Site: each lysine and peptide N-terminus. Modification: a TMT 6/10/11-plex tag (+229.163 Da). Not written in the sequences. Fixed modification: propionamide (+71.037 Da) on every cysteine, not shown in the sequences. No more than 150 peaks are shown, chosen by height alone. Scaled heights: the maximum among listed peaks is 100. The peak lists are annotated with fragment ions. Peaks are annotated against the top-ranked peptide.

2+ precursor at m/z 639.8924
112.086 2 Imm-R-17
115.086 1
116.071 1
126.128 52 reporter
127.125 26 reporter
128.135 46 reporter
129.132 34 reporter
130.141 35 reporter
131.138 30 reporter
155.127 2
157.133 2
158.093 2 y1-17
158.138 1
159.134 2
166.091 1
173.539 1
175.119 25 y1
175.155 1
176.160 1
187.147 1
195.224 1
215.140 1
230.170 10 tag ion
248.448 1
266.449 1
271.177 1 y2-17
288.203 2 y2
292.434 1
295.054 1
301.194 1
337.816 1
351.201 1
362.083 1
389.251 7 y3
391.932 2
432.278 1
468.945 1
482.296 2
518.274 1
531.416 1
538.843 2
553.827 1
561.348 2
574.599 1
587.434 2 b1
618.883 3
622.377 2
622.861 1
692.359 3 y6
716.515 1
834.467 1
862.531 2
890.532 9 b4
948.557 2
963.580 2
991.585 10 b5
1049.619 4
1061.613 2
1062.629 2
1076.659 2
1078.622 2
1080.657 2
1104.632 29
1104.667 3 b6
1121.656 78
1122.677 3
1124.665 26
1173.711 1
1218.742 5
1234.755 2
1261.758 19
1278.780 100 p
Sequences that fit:
#1 KSSETLR, very likely
Calculated mass: 1277.7709 Da
Matched intensity: 64%
Backbone bonds with an ion: 4 of 6
Protein match: 2',3'-cyclic-nucleotide 3'-phosphodiesterase (Cnp, P16330)
Location: 196-202
Species: Mus musculus
Stretches of unproven order: S2-E4

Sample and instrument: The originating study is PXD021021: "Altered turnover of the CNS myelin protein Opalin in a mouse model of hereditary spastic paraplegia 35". Sample: Mus musculus. Sample details: material: brain myelin; mixed conditions: wild type and FA2H knockout at 6, 13 and 17 months. The digestion used trypsin. MS/MS acquired on LTQ Orbitrap Velos. Peaks come from MaxQuant's processed lists, in which most multiply charged fragments are given as 1+.